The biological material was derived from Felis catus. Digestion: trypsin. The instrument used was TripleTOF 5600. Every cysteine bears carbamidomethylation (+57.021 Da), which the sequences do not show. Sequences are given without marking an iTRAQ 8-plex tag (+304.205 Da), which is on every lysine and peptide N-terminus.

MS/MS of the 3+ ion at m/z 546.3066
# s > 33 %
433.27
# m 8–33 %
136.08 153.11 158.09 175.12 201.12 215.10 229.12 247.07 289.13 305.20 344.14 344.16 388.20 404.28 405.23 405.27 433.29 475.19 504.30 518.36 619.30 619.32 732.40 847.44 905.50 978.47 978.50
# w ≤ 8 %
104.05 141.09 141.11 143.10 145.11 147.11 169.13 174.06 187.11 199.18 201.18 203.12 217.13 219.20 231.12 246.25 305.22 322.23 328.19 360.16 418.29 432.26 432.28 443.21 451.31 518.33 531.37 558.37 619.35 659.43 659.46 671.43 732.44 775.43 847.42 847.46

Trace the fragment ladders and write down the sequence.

With m/z 546.3066 and charge 3+, the precursor has a neutral mass of 1635.898 Da.

y ions read from the C-terminal end; the starting point is water plus a proton (19.018):
y1 175.12: +156.10 = R
y3 405.23: +230.11 = tentatively E + T, or M + V, order unknown
y4 504.30: +99.07 = V
y5 619.32: +115.02 = D
y6 732.40: +113.08 = L/I
y7 847.44: +115.04 = D
y8 978.47: +131.03 = M
Intact peptide (MH+) less the final y ion: 658.44 = an unread stretch

Reading from the N-terminal end, the b series starts at a proton (1.007):
b1 433.27: +432.26 = Q with the terminal +304.21
b3 659.43: +226.16 = perhaps L/I + L/I
b5 905.50: +246.07 = tentatively D + M, order unknown

Result: Q[gap 226.16]MDLDV[gap 230.11]R, incomplete where a mass is shown. Each L may be isoleucine.

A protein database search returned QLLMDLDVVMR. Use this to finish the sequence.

LL accounts for the 226.16 gap (calc. 226.168).
VM accounts for the 230.11 gap (calc. 230.109).
Peptide mass: 1635.899 Da (calculated).

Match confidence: 99%
Peak annotations:
ion	m/z
y1	175.12
y3	405.23
y4	504.30
y5	619.32
y6	732.40
y7	847.44
y8	978.47
b1	433.27
b3	659.43
b5	905.50
y1-NH3	158.09
y2-NH3	289.13
y3-NH3	388.20
a1	405.27
a2	518.36
int. MD	247.07
int. LDV	328.19
int. DLDV	443.21
imm. M	104.05